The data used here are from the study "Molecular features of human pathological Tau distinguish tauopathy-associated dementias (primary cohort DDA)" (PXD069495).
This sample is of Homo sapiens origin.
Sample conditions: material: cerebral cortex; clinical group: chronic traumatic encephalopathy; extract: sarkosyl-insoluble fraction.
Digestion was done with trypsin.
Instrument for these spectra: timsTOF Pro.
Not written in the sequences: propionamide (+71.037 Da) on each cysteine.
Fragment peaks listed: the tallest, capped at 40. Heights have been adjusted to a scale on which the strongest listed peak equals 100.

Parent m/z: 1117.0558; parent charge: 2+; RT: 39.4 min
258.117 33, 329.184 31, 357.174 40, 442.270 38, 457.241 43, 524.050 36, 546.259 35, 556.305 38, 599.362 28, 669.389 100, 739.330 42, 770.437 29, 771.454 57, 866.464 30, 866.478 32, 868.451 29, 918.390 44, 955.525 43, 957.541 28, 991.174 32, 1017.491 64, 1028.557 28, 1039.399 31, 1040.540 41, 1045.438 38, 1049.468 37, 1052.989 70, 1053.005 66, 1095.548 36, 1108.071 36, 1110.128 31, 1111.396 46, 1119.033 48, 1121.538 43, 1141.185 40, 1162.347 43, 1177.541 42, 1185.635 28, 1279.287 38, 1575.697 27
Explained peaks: 546.26: y5, 1049.47: y10, 1177.54: y12 +GA, 1017.49: y21^2, 1053.01: y22^2 +A, 329.18: b3 +KAE, 556.31: b6 +GVA, 669.39: b7 +L, 770.44: b8 +T, 955.53: b10 +NA, 866.48: b9-H2O, 357.17: internal-AEGV
Assignment: KAEGVALTNATGAVESTSQAGDR - fairly confident
Monoisotopic mass: 2232.0982 Da
Precursor mass error: -0.5 ppm
Share of listed intensity explained: 34%
Bonds covered: 10 of 22
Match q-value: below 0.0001
Source protein: Protein kinase C and casein kinase substrate in neurons protein 1 (PACSIN1, Q9BY11)
Species: Homo sapiens
Measured neutral mass: 2232.097 Da
Order not fixed by the main ion series: G4-A6, N9-A10, G12-A13, V14-S18, Q19-R23